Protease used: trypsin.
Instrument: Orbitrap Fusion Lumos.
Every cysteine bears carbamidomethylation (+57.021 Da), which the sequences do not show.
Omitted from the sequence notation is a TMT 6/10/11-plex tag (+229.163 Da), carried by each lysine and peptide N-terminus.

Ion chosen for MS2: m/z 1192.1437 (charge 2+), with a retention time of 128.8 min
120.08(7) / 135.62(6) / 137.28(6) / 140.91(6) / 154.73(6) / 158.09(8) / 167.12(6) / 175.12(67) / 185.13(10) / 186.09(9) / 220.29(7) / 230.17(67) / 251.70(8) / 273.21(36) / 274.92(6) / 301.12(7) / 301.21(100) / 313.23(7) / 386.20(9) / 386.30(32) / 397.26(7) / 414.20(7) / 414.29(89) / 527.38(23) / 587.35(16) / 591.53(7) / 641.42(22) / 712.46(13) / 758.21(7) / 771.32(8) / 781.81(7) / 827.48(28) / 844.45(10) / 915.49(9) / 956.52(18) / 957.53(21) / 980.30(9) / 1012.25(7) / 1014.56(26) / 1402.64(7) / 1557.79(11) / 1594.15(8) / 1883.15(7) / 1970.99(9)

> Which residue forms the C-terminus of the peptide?
Arginine, symbol R.

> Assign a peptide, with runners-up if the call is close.
ALINADELANDVAGAEALLDR
ID confidence: 99%

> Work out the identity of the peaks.
* 158.09 = y1-NH3
* 175.12 = y1
* 185.13 = int(LA)
* 186.09 = int(NA)
* 230.17 = cleaved tag
* 273.21 = a1
* 301.12 = int(NAD)
* 301.21 = b1
* 386.20 = y3-NH3
* 386.30 = a2
* 414.20 = int(INAD)
* 414.29 = b2
* 527.38 = b3
* 587.35 = y5
* 641.42 = b4
* 712.46 = b5
* 827.48 = b6
* 844.45 = y8
* 915.49 = y9
* 956.52 = b7
* 957.53 = b7 13C
* 1014.56 = y10

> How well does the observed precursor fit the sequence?
Using the theoretical m/z of 1192.1370, one obtains an error of +5.7 ppm.